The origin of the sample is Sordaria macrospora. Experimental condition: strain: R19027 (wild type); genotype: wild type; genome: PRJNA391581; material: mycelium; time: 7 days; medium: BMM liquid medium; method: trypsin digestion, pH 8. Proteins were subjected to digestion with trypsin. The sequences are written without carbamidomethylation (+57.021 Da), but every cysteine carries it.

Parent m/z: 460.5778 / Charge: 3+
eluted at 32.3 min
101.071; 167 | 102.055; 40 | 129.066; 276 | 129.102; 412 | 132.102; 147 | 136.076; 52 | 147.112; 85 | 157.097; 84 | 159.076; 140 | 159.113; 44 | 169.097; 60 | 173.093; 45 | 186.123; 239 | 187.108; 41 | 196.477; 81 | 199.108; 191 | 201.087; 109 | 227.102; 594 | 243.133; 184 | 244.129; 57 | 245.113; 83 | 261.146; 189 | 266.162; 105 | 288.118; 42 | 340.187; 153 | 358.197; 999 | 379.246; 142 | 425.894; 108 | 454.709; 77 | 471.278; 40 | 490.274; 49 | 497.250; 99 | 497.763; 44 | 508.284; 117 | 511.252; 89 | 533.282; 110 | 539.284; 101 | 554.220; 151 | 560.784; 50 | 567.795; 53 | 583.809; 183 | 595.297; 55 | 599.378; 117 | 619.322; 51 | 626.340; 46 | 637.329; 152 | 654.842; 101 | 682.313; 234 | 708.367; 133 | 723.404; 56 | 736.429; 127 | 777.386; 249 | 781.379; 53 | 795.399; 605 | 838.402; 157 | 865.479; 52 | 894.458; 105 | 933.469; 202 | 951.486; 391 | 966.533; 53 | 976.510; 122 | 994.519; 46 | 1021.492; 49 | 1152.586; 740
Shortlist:
1. AGVSAEEHKIPEL (99%)
Modifications: none | Monoisotopic mass: 1378.7092 Da | Matched intensity: 41% | Bonds covered: 12 of 12 | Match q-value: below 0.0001 | Organism: Sordaria macrospora | Precursor neutral mass: 1378.712 Da | Stretches of unproven order: none
Identified fragments: 101.07 a2, 102.06 immonium E, 129.07 b2, 132.10 y1, 243.13 y2-H2O, 244.13 internal GVS, 261.15 y2, 288.12 internal SAE, 340.19 y3-H2O, 358.20 y3, 379.25 internal HKI, 471.28 y4, 497.76 y8^2, 508.28 internal EHKI, 533.28 y9^2, 567.80 y10-H2O^2, 599.38 y5, 626.34 y11^2, 654.84 y12^2, 736.43 y6, 865.48 y7, 976.51 y8-H2O, 994.52 y8, 1152.59 y10